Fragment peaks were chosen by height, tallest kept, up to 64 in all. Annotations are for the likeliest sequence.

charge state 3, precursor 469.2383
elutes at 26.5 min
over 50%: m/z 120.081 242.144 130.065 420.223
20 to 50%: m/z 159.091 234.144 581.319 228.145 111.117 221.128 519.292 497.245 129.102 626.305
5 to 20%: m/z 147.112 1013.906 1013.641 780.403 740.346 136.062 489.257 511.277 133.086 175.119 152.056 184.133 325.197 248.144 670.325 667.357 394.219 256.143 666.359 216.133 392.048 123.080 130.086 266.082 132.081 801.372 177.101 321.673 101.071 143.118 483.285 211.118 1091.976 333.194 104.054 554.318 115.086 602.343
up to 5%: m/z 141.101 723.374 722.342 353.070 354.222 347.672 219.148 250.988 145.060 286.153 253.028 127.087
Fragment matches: y1+ +K at 147.112, y2+ +S at 234.144, y3+ +W at 420.223, y4+ +V at 519.292, y5+ +F at 666.359, y6+ +G at 723.374, y7+ +G at 780.403, b2+ +RA at 228.145, b3+ +P at 325.197, b4+ +W at 511.277, b4++ at 256.143, b5+ +D at 626.305, b7+ +GG at 740.346, y1-H2O+ at 129.102, y1-NH3+ at 130.086, y2-H2O+ at 216.133, b2-NH3+ at 211.118, b7-H2O+ at 722.342, a4+ at 483.285, VW internal at 286.153, immonium F at 120.081, immonium W at 159.091
Proposed peptide: RAPWDGGFVWSK
How sure: 0.99
Lower-ranked matches: -
Formula: C67H92N18O16
Calculated mass: 1404.6939 Da
Explained intensity: 48%
Bonds covered: 10 of 11
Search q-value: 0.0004
Source protein: Aminopeptidase N (CCNA_02281, A0A0H3C9F4)
Position in protein: 149-160
Species: Caulobacter vibrioides
Precursor neutral mass: 1404.693 Da

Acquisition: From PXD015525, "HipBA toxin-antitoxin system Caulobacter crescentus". The sample was taken from Caulobacter vibrioides NA1000. Experimental condition: strain: NA1000; material: cells; genotype: wild type; time: exponential phase; medium: PYE; extract: SCX fraction, IMAC phosphopeptide enrichment. The protease here was trypsin. Acquisition: HCD on Q Exactive.